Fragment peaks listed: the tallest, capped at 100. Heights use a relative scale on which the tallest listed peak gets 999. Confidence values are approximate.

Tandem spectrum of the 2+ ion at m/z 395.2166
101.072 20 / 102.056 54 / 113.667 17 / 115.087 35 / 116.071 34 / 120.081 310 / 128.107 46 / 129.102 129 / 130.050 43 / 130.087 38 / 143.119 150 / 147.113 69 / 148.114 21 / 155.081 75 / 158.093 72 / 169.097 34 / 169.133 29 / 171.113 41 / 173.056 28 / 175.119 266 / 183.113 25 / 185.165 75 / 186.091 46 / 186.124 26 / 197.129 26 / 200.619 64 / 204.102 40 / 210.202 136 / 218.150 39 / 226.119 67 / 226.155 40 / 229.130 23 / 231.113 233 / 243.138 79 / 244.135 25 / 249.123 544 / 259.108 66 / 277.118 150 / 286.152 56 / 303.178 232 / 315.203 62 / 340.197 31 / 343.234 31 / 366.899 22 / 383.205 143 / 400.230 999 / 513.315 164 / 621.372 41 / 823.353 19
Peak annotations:
ion	m/z
y4	400.230
a2	249.123
immonium F	120.081
y1	175.119
y3	303.178
y5	513.315
b2	277.118
y4-17	383.205
PG internal	155.081
y1-17	158.093
PGA internal	226.119
b2-18	259.108
y4(2+)	200.619
y3-17	286.152
a1	102.056
y2-17	229.130
Potential peptides:
* EFLPGAR 0.98
PTMs: none
Molecular formula: C36H56N10O10
Precursor error: +0.7 ppm
Matched intensity: 66%
Backbone bonds with an ion: 4 of 6
Source protein: OmpW family protein (ompW1, Q0K5J4)
Location: 162-168
Protein's organism: Cupriavidus necator
Observed mass: 788.419 Da
Order taken from the database: E1-F2, G5-A6

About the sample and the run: The origin of the sample is Cupriavidus necator H16. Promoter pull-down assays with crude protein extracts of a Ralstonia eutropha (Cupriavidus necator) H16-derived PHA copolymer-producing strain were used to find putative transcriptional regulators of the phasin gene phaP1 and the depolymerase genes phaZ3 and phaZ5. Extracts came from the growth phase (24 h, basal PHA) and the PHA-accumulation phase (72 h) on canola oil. Conditions of this sample: strain: Re2058/pCB113 (derived from H16); material: promoter pull-down eluate from crude protein extract; medium: mineral salts medium with canola oil and urea; treatment: promoter DNA pull-down. Cleaved with trypsin. Instrument | Q Exactive HF. Fragments with a clear isotope pattern were recalculated as singly charged ions.